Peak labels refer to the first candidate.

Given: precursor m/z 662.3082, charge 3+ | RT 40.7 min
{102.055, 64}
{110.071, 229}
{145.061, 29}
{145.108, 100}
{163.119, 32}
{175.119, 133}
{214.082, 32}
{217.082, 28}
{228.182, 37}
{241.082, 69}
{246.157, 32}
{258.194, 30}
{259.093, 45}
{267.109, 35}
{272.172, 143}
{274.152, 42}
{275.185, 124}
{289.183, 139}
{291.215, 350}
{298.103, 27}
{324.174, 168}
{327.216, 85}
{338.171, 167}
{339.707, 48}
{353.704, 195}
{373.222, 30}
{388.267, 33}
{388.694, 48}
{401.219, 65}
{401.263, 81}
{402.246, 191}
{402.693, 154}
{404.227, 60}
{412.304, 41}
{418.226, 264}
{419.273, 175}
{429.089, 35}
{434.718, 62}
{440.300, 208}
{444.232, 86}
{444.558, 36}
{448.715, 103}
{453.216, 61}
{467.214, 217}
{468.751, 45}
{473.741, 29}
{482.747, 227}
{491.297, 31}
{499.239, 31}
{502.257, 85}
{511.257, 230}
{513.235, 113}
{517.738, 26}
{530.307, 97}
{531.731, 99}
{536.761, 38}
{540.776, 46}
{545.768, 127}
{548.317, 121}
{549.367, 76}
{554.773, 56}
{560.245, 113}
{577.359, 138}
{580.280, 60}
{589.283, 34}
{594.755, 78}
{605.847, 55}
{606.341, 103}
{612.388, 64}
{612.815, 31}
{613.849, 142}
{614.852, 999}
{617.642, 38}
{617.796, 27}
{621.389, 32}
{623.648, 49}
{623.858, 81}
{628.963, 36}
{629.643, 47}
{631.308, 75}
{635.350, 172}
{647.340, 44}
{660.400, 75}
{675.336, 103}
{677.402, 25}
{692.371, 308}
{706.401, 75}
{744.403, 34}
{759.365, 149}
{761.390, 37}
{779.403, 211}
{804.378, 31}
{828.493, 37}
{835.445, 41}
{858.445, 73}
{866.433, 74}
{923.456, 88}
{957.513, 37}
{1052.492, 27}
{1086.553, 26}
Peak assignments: {"immonium E": 102.055, "immonium H": 110.071, "internal GS": 145.061, "cleaved tag": 145.108, "internal SE": 217.082, "internal EE-H2O": 241.082, "b1": 258.194, "internal EE": 259.093, "internal HE": 267.109, "b4-H3PO4++": 289.183, "y1": 291.215, "b2-H3PO4": 327.216, "b4++": 338.171, "b5-H3PO4++": 353.704, "y2-H2O": 401.263, "y2-NH3": 402.246, "b5++": 402.693, "b6-H3PO4++": 418.226, "y2": 419.273, "b3-H3PO4": 440.300, "b6++": 467.214, "b7-H3PO4++": 482.747, "b8-H3PO4++": 511.257, "y3-H2O": 530.307, "b7++": 531.731, "y3": 548.317, "b9-H3PO4++": 554.773, "b8++": 560.245, "b4-H3PO4": 577.359, "b9-H2O++": 594.755, "y4": 635.350, "a4": 647.340, "b4": 675.336, "y5": 692.371, "b5-H3PO4": 706.401, "y6-H2O": 761.390, "y6": 779.403, "b5": 804.378, "b6-H3PO4": 835.445, "y7": 866.433, "y8": 923.456, "y9": 1052.492}
Interpretation: [iTRAQ4plex]-LS[Phospho]LHEEEGSSGSEQK[iTRAQ4plex] 0.99
Modifications: an iTRAQ 4-plex tag on the N-terminus, phosphorylation on S2 and an iTRAQ 4-plex tag on K15; Precursor error: -0.1 ppm; Intensity explained: 54%; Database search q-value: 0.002; Species: Homo sapiens

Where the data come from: Derived from Homo sapiens. Sample details: strain: HCT116; material: cells; extract: IMAC phosphopeptide enrichment; itraq mix: metastatic clone (116, 117) and non-metastatic parent clone (114, 115). Protein cleavage by trypsin. Recorded on LTQ Orbitrap Velos.